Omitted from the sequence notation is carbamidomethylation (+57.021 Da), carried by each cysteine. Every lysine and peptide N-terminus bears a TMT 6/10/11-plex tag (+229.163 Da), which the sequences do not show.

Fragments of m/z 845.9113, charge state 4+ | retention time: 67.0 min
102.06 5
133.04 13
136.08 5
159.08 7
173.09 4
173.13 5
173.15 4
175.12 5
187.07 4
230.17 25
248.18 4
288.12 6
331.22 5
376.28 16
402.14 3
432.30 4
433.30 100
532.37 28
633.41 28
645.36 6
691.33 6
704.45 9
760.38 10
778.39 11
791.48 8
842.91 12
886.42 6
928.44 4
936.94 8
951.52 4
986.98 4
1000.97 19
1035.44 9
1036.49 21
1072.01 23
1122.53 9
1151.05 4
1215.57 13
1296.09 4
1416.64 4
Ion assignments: 102.06 -> imm E, 133.04 -> imm C(cam), 136.08 -> imm Y, 159.08 -> internal-TG, 173.09 -> internal-AT, 187.07 -> internal-GE, 230.17 -> whole tag, 288.12 -> internal-TGE, 331.22 -> b1, 376.28 -> y1, 433.30 -> y2, 532.37 -> y3, 633.41 -> y4, 645.36 -> b3, 704.45 -> y5, 760.38 -> b4, 778.39 -> b8(2+), 791.48 -> y6, 842.91 -> b9(2+), 886.42 -> b10(2+), 936.94 -> b11(2+), 951.52 -> y7, 1000.97 -> b12(2+), 1035.44 -> b6, 1036.49 -> b13(2+), 1072.01 -> b14(2+), 1122.53 -> b15(2+), 1151.05 -> b16(2+), 1215.57 -> b17(2+), 1416.64 -> b21-NH3(2+)
Suggested sequence: TWQDCDYKESTQAATGECSATVGK
Confidence: very strong, 99%
Molecular formula: C134[13C]12H229N34[15N]3O50S2
Calculated monoisotopic mass: 3379.6269 Da
Mass error: -3.2 ppm
Explained intensity: 91%
Bonds covered: 20 of 23
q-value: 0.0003
Stretches of unproven order: W2-Q3, C5-D6, Y7-K8

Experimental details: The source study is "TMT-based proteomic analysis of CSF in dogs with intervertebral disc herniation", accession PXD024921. Sample: Canis lupus familiaris. Sample conditions: material: cerebrospinal fluid; multiplexed groups: intervertebral disc herniation and healthy control, with pooled internal standard. Proteolysis: trypsin. The mass spectrometer used for acquisition was Q Exactive Plus.